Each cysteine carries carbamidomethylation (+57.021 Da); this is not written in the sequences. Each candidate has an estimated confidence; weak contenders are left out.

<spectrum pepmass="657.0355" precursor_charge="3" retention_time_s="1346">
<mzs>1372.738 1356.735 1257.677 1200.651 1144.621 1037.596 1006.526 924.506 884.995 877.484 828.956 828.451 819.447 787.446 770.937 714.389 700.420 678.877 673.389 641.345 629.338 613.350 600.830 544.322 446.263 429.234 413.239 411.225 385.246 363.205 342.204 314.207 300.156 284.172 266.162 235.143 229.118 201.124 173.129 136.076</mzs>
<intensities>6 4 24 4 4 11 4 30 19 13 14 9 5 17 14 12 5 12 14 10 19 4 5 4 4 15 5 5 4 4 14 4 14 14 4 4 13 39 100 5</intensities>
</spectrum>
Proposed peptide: SLLDLAVGYIHSGVFLHK
Estimated confidence: firm
Not ruled out: n/a
Formula: C93H145N23O24
Theoretical neutral mass: 1968.0833 Da
Bond coverage: 13 of 17
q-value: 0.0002
Ion assignments: Y immonium 136.076, a(2) 173.129, b(2) 201.124, int(LD) 229.118, y(2)-H2O 266.162, y(2) 284.172, int(DLA) 300.156, b(3) 314.207, y(6)-NH3++ 342.204, b(4)-H2O 411.225, int(LDLA) 413.239, b(4) 429.234, y(4) 544.322, y(10)++ 600.830, b(6) 613.350, y(11)++ 629.338, y(12)++ 678.877, y(6) 700.420, y(13)++ 714.389, y(14)++ 770.937, y(7) 787.446, y(15)-H2O++ 819.447, y(15)++ 828.451, y(15)++ isotope 828.956, y(16)++ 884.995, y(8) 924.506, y(9) 1037.596, y(10) 1200.651, y(11) 1257.677, y(12) 1356.735

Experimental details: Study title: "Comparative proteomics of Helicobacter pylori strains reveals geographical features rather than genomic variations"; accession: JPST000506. Sample details: organism: Helicobacter pylori. Proteolysis: trypsin.